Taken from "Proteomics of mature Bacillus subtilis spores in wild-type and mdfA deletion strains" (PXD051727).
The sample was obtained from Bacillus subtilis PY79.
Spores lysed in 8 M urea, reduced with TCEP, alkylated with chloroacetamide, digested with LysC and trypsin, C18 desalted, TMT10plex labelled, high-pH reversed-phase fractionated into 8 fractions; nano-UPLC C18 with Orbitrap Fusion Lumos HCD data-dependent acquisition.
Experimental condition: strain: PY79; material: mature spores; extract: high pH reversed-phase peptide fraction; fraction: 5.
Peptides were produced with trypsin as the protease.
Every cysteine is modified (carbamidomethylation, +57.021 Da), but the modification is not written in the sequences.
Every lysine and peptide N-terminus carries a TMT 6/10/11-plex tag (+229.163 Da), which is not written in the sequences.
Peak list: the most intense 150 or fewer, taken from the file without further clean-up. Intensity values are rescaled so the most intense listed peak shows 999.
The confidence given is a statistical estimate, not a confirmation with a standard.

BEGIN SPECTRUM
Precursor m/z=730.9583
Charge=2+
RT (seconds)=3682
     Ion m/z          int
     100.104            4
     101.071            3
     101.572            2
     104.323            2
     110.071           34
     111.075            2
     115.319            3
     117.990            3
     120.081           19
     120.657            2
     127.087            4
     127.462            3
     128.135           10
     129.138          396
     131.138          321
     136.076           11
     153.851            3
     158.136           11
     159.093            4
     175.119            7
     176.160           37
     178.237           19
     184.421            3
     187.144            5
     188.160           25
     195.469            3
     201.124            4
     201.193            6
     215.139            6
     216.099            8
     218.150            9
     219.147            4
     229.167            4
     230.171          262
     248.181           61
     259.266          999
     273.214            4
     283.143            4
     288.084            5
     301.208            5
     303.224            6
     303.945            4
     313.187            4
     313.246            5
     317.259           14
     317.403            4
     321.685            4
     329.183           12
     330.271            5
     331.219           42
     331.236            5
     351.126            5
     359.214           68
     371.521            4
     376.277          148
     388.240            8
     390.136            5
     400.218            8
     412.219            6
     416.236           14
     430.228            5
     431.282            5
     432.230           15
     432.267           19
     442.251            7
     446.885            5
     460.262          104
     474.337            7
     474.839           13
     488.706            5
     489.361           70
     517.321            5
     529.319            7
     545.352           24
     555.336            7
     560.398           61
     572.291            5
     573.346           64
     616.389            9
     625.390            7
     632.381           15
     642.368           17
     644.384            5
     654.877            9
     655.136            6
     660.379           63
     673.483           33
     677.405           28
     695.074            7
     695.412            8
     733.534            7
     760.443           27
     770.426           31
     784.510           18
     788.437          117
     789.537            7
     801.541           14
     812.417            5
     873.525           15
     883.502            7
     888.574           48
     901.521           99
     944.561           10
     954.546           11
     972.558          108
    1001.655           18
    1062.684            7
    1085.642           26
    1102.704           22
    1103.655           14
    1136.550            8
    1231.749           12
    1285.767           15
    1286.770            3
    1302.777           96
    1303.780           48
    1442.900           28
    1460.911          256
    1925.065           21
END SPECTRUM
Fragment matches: 376.277 (y1 +K) | 489.361 (y2 +I) | 560.398 (y3 +A) | 673.483 (y4 +L) | 801.541 (y5 +Q) | 888.574 (y6 +S) | 1001.655 (y7 +L) | 1102.704 (y8 +T) | 359.214 (b1 +E) | 460.262 (b2 +T) | 573.346 (b3 +L) | 660.379 (b4 +S) | 788.437 (b5 +Q) | 901.521 (b6 +L) | 972.558 (b7 +A) | 1085.642 (b8 +I) | 784.510 (y5-NH3) | 442.251 (b2-H2O) | 555.336 (b3-H2O) | 642.368 (b4-H2O) | 770.426 (b5-H2O) | 954.546 (b7-H2O) | 331.219 (a1) | 432.267 (a2) | 545.352 (a3) | 632.381 (a4) | 760.443 (a5) | 873.525 (a6) | 944.561 (a7) | 1460.911 (p) | 313.187 (int. QLA) | 329.183 (int. LSQ) | 400.218 (int. SQLA) | 430.228 (int. TLSQ) | 101.071 (Imm-Q) | 230.171 (cleaved tag) | 128.135 (tag reporter) | 129.138 (tag reporter) | 131.138 (tag reporter)
Potential peptides:
1) ETLSQLAIK	confident, 99%
Modifications: only the fixed ones
Mass error: +0.3 ppm
Explained intensity: 58%
Source protein: RNA-binding protein KhpB (khpB, Q01620)
Location: 144-152
Observed mass: 1459.902 Da